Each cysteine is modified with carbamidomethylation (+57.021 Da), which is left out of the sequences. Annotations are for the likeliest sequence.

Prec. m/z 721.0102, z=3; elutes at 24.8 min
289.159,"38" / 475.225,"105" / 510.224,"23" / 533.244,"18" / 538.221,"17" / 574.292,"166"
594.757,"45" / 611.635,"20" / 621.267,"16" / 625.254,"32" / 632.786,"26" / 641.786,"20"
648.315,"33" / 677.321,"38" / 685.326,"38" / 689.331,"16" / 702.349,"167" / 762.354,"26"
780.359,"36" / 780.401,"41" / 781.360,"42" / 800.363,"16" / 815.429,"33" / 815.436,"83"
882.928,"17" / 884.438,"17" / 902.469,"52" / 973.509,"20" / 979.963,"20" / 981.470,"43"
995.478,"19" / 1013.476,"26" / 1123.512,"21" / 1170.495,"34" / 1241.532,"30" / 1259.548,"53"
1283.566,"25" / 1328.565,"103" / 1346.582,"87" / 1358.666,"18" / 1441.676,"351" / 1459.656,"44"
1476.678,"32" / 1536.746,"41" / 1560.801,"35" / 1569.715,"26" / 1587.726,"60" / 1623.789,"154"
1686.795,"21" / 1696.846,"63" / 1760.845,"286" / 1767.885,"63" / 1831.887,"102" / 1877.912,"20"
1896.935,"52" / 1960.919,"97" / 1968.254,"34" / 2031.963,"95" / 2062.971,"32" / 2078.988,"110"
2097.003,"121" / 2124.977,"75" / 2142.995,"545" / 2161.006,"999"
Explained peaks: 289.159 y3; 475.225 y5; 574.292 y6; 702.349 y7; 815.436 y8; 902.469 y9; 973.509 y10; 1536.746 y14; 1623.789 y15; 1760.845 y16; 1831.887 y17; 1960.919 y18; 2031.963 y19; 538.221 b5; 625.254 b6; 781.360 b7; 594.757 b10++; 1259.548 b11; 1346.582 b12; 1459.656 b13; 1587.726 b14; 1686.795 b15; 685.326 y7-NH3; 1696.846 y16-CH4SO; 1767.885 y17-CH4SO; 1896.935 y18-CH4SO; 1170.495 b10-H2O; 1241.532 b11-H2O; 621.267 b11-H2O++; 1328.565 b12-H2O; 1441.676 b13-H2O; 1569.715 b14-H2O; 2161.006 p
Best match: EAEAHSRPYM(ox)ASLQVADGGR
Est. probability: 0.99
PTMs: oxidation on M10 | Calculated monoisotopic mass: 2160.0018 Da | Precursor mass error: +3.2 ppm | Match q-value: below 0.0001 | Measured neutral mass: 2160.009 Da

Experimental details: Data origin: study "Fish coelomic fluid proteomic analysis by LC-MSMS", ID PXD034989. Peptides were produced with trypsin as the protease. The peptides were measured on timsTOF Pro.